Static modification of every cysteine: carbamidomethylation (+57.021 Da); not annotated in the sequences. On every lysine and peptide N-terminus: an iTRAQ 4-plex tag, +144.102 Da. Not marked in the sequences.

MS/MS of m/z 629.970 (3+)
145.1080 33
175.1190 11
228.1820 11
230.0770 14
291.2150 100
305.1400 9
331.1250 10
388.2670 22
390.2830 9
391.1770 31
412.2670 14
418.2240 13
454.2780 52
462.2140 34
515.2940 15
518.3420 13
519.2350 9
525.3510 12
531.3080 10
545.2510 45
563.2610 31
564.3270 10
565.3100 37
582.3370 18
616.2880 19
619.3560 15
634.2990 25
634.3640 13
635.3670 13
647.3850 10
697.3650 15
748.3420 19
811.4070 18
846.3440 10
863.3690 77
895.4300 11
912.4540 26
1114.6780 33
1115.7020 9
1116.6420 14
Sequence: MDATANDITNDQYK (99%)
Cleavages seen: 12 of 13; Organism: Mus musculus; Stretches of unproven order: M1-D2
Fragment assignments: intact tag (145.1080), int ND (230.0770), y1 (291.2150), int TND (331.1250), b2 (391.1770), y2 (454.2780), b3 (462.2140), b4-H2O (545.2510), b4 (563.2610), y3-H2O (564.3270), y3-NH3 (565.3100), y3 (582.3370), b5-H2O (616.2880), b5 (634.2990), y4 (697.3650), b6 (748.3420), y5 (811.4070), b7-NH3 (846.3440), b7 (863.3690), y6-NH3 (895.4300), y6 (912.4540)

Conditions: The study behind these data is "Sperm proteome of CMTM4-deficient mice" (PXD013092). The specimen is from Mus musculus. The sample: material: sperm; itraq mix: Cmtm4 knockout and wild type. The peptides result from digestion with trypsin. Acquisition instrument: Q Exactive.